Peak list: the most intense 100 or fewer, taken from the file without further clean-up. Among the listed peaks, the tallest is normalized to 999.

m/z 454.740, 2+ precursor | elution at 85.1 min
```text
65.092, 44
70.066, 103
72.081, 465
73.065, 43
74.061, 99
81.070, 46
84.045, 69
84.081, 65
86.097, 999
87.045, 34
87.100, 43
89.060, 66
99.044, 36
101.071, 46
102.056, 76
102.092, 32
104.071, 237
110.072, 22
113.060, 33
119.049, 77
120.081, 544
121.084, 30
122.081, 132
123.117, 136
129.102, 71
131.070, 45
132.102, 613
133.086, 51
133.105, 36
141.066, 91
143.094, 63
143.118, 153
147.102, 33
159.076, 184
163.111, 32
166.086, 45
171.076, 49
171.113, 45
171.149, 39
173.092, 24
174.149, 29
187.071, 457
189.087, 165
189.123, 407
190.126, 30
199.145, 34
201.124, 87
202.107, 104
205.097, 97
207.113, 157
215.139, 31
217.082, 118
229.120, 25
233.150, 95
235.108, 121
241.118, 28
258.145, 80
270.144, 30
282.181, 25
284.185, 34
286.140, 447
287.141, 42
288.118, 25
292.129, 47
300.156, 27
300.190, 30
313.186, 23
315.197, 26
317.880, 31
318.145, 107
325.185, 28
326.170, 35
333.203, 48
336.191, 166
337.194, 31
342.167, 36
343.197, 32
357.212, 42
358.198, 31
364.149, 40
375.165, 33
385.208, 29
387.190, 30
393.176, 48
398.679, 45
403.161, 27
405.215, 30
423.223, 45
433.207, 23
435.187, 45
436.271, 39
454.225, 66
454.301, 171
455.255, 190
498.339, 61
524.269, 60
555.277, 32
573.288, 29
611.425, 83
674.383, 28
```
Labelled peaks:
72.081 → V immonium
74.061 → T immonium
84.045 → E-H2O immonium
86.097 → L/I immonium
87.100 → L/I immonium 13C
102.056 → E immonium
120.081 → F immonium
121.084 → F immonium 13C
132.102 → y1
133.105 → y1 13C
159.076 → a2
171.076 → int TS-H2O
171.113 → y2-H2O
171.149 → int VV-CO
187.071 → b2
189.087 → int TS
189.123 → y2
190.126 → y2 13C
199.145 → int VV
201.124 → int VT
205.097 → int FG
207.113 → int SF-CO
229.120 → int EV
235.108 → int SF
258.145 → a3
282.181 → int VVT-H2O
286.140 → b3
287.141 → b3 13C
292.129 → int SFG
300.190 → int VVT
336.191 → y3
337.194 → y3 13C
357.212 → a4
385.208 → b4
393.176 → int TSFG
405.215 → y4-H2O
423.223 → y4
524.269 → y5
555.277 → b6-H2O
573.288 → b6
Putative IDs: {"GEVVTSFGL": "99%"}
Molecular formula: C41H65N9O14; Bond coverage: 7 of 8; Protein match: DNA polymerase alpha subunit B (POLA2, Q14181); Protein positions: 168-176; Organism: Homo sapiens; Neutral mass: 907.465 Da; Residues the ladder does not order: G1-E2

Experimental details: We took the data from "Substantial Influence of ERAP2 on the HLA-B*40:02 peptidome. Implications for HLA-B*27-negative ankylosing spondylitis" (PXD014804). Sample origin: Homo sapiens. Was there a digestion step? No, the peptides were measured without protease treatment. Peptides were fragmented with HCD and the spectra were recorded on Q Exactive.